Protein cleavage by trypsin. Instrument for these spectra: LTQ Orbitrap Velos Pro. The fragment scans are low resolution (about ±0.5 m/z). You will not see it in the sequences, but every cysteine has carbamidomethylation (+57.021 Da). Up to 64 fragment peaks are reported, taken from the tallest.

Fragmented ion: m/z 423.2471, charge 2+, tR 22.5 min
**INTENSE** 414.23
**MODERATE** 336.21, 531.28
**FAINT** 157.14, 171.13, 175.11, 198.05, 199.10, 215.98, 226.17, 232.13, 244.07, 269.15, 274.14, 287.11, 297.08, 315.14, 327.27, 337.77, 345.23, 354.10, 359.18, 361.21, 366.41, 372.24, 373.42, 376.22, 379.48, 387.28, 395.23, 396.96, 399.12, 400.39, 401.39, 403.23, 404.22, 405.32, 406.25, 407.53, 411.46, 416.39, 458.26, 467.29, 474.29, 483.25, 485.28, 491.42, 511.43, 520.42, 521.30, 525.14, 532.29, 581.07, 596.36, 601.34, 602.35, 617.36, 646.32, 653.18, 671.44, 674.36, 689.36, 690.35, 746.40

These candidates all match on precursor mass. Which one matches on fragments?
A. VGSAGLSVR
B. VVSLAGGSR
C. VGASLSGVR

Final answer: A, VGSAGLSVR.

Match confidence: confident
Fragment annotation:
414.23 → prec-H2O(2+)
531.28 → y5
336.21 → y7-H2O(2+)
689.36 → y7
361.21 → y3
345.23 → y7(2+)
746.40 → y8
602.35 → y6
297.08 → b4-H2O
474.29 → y4
315.14 → b4
485.28 → b6
467.29 → b6-H2O
244.07 → b3
532.29 → y5 13C
274.14 → y2
175.11 → y1
690.35 → y7 13C